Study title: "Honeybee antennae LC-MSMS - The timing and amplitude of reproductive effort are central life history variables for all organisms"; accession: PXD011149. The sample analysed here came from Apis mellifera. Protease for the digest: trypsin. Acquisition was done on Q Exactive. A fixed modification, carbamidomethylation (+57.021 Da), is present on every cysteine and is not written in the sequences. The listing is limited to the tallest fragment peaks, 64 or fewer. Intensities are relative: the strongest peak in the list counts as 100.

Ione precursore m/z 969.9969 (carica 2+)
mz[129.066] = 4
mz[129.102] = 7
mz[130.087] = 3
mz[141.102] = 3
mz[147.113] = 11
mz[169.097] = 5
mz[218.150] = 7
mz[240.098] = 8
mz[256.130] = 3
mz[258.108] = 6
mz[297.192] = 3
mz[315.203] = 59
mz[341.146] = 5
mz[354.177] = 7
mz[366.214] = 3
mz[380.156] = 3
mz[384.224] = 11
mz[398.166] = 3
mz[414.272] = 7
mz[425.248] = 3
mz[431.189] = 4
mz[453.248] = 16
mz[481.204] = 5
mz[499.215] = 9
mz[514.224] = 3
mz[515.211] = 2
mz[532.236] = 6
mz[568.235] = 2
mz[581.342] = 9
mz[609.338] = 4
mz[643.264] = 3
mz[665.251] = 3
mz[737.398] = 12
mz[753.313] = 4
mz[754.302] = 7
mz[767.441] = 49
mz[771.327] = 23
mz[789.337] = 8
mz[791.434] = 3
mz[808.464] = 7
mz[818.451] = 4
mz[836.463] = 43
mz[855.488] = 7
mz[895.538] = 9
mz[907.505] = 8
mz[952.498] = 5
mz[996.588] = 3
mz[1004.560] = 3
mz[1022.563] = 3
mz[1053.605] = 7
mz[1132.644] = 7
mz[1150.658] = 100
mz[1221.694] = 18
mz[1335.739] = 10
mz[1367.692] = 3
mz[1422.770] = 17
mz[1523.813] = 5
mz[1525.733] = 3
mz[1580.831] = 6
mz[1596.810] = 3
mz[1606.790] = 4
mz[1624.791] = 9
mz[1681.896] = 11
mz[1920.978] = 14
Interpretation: EQTGTSNAPGTKPGAQVPAK, probability 0.99
Modifications: none
Elemental formula: C81H135N25O30
Theoretical neutral mass: 1937.9807 Da
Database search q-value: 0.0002
Protein match: V-type proton ATPase subunit H isoform X1 (409055, A0A7M7GF80)
Protein positions: 496-515
Observed mass: 1937.979 Da
Residues whose order the peaks leave open: E1-Q2, P13-Q16
Assigned peaks:
129.066 → int(GA)
129.102 → y1-H2O
130.087 → y1-NH3
141.102 → int(AP-CO)
147.113 → y1
169.097 → int(AP)
218.150 → y2
240.098 → b2-H2O
256.130 → int(PGT)
258.108 → b2
297.192 → y3-H2O
315.203 → y3
341.146 → b3-H2O
354.177 → int(PGAQ)
384.224 → int(PGTK)
398.166 → b4-H2O
414.272 → y4
453.248 → int(PGAQV)
499.215 → b5-H2O
767.441 → y8
771.327 → b8-H2O
789.337 → b8
895.538 → y9
996.588 → y10
1053.605 → y11
1132.644 → y12-H2O
1150.658 → y12
1221.694 → y13
1335.739 → y14
1422.770 → y15
1523.813 → y16
1525.733 → b16
1580.831 → y17
1606.790 → b17-H2O
1624.791 → b17
1681.896 → y18